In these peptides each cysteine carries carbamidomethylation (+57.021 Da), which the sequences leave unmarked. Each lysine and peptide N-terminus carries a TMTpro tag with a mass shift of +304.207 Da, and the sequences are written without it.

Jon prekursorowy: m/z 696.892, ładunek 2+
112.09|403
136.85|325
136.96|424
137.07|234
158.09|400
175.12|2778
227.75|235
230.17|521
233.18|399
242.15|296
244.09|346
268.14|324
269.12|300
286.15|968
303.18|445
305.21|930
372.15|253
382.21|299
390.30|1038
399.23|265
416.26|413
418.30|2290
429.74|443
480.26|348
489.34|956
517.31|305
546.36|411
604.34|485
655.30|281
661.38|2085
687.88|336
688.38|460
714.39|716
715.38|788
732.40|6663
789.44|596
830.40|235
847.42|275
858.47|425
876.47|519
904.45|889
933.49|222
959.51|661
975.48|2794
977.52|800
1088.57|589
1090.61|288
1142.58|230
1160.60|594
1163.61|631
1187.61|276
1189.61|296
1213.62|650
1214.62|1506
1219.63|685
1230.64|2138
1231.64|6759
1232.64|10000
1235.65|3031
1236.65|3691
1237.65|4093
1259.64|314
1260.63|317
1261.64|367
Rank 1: IAGDQSTLQR
Confidence: 99%
Calculated monoisotopic mass: 1391.7693 Da
Matched intensity: 44%
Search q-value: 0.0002
Protein match: Acid sphingomyelinase-like phosphodiesterase 3b (SMPDL3B, Q92485)
Location: 382-391
Protein's organism: Homo sapiens
Stretches of unproven order: none
Peaks accounted for:
112.09|403 immonium R-NH3
136.85|325 ?
136.96|424 ?
137.07|234 ?
158.09|400 y1-NH3
175.12|2778 y1
227.75|235 ?
230.17|521 ?
233.18|399 ?
242.15|296 int LQ
244.09|346 int DQ
268.14|324 ?
269.12|300 ?
286.15|968 y2-NH3
303.18|445 y2
305.21|930 intact tag
372.15|253 int AGDQ
382.21|299 ?
390.30|1038 a1
399.23|265 y3-NH3
416.26|413 y3
418.30|2290 b1
429.74|443 ?
480.26|348 ?
489.34|956 b2
517.31|305 y4
546.36|411 b3
604.34|485 y5
655.30|281 ?
661.38|2085 b4
687.88|336 precursor-H2O 2+
688.38|460 precursor-NH3 2+
714.39|716 y6-H2O
715.38|788 y6-NH3
732.40|6663 y6
789.44|596 b5
830.40|235 y7-NH3
847.42|275 y7
858.47|425 b6-H2O
876.47|519 b6
904.45|889 y8
933.49|222 ?
959.51|661 b7-H2O
975.48|2794 y9
977.52|800 b7
1088.57|589 ?
1090.61|288 b8
1142.58|230 ?
1160.60|594 ?
1163.61|631 ?
1187.61|276 ?
1189.61|296 ?
1213.62|650 ?
1214.62|1506 ?
1219.63|685 ?
1230.64|2138 ?
1231.64|6759 ?
1232.64|10000 ?
1235.65|3031 ?
1236.65|3691 ?
1237.65|4093 ?
1259.64|314 ?
1260.63|317 ?
1261.64|367 ?

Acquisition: Taxonomy: Homo sapiens. Recorded for this sample: material: cells. The protease here was trypsin. Fragmentation method: HCD.